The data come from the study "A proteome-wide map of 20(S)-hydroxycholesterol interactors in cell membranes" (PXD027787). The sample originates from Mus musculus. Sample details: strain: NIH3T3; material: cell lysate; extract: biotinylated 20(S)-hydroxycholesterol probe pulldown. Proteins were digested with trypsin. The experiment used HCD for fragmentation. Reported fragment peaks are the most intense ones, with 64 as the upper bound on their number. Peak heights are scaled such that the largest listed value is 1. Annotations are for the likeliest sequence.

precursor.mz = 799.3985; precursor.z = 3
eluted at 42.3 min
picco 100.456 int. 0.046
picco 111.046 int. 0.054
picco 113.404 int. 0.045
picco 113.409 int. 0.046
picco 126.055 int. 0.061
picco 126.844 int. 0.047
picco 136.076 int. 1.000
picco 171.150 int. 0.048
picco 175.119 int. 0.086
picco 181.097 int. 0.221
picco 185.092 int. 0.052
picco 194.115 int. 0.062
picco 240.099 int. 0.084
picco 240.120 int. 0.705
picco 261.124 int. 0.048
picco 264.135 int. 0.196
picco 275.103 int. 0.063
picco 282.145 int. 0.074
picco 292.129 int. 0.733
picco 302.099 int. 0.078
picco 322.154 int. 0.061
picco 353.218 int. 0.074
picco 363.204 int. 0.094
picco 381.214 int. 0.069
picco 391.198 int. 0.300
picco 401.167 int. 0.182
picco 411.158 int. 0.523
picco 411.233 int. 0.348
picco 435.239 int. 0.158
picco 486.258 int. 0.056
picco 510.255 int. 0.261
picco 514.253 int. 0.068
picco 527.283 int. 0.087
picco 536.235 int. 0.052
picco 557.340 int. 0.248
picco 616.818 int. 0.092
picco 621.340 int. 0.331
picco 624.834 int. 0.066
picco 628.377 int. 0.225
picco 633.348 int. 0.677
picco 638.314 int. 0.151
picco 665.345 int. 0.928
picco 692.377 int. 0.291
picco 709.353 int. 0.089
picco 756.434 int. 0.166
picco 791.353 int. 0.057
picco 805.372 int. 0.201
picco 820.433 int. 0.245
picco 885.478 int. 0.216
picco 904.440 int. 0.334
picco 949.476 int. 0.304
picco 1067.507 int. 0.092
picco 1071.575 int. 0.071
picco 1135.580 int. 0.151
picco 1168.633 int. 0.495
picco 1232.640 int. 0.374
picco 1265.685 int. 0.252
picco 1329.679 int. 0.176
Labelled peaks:
175.119,y1 +R
322.154,y2 +M[+15.9949]
435.239,y3 +L
621.340,y5 +SV
692.377,y6 +A
820.433,y7 +Q
949.476,y8 +E
1135.580,y10 +SV
1232.640,y11 +P
616.818,y11^2
1329.679,y12 +P
665.345,y12^2
292.129,b2 +YQ
391.198,b3 +V
805.372,b7
904.440,b8 +V
1067.507,b9 +Y
557.340,y5-CH4SO
628.377,y6-CH4SO
756.434,y7-CH4SO
885.478,y8-CH4SO
1071.575,y10-CH4SO
1168.633,y11-CH4SO
1265.685,y12-CH4SO
633.348,y12-CH4SO^2
275.103,b2-NH3
264.135,a2
363.204,a3
185.092,PS internal
261.124,YP internal
282.145,PPS internal
302.099,DGE internal
381.214,PPSV internal
401.167,DGEV internal
510.255,PPSVE internal
638.314,PPSVEQ internal
136.076,Imm-Y
Top hit: YQVLDGEVYPPSVEQASVLM[+15.9949]R
Confidence: secure
Competing matches: -
Modified residues: oxidation on M20
Precursor mass error: +0.3 ppm
Intensity explained: 77%
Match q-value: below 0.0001
Protein match: Prostaglandin G/H synthase 1 (Ptgs1, P22437)
Location: 256-276
Protein's organism: Mus musculus
Measured neutral mass: 2395.174 Da